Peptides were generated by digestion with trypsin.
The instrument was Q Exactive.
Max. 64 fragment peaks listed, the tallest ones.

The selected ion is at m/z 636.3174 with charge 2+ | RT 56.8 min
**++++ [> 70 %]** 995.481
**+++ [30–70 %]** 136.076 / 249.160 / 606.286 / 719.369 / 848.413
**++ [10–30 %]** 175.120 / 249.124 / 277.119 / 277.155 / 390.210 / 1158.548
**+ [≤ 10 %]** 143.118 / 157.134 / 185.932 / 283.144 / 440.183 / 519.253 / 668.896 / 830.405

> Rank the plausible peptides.
IYFEISETNR, 0.99

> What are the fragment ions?
136.076  Y immonium
175.120  y1
249.124  internal FE-CO
249.160  a2
277.119  internal FE
277.155  b2
390.210  y3
440.183  internal YFE
519.253  y4
606.286  y5
719.369  y6
830.405  y7-H2O
848.413  y7
995.481  y8
1158.548  y9

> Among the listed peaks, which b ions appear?
b2.

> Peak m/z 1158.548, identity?
m/z 1158.548 corresponds to y9, i.e. the last 9 residues (YFEISETNR), charge 1+.

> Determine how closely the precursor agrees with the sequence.
The calculated m/z is 636.3170, so the error is +0.7 ppm.